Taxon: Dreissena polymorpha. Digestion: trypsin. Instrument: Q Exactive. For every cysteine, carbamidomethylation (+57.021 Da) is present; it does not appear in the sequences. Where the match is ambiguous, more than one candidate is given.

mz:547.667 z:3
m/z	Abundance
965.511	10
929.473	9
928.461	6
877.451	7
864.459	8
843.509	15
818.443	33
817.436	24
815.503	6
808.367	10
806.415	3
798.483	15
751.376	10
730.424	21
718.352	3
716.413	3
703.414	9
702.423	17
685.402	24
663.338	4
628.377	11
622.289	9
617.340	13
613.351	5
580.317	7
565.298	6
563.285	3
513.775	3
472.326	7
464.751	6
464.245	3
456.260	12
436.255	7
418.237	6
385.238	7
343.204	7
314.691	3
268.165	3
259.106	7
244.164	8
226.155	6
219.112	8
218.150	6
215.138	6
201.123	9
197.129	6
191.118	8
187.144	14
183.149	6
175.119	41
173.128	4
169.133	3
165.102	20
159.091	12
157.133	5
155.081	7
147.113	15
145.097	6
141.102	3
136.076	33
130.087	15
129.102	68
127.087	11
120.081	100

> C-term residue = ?
Arginine, symbol R.

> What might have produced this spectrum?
{"YTRPVIILGPLKDR": "near certain"}

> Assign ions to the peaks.
175.119 [y1] | 136.076 [imm(Y)] | 685.402 [y6] | 730.424 [b6] | 798.483 [y7] | 843.509 [b7] | 617.340 [b5] | 628.377 [y5] | 343.204 [y6(2+)] | 418.237 [y3] | 268.165 [LGP internal] | 314.691 [y5(2+)]

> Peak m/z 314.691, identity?
Peak at m/z 314.691, assigned y5(2+): the last 5 residues (PLKDR), charge 2+.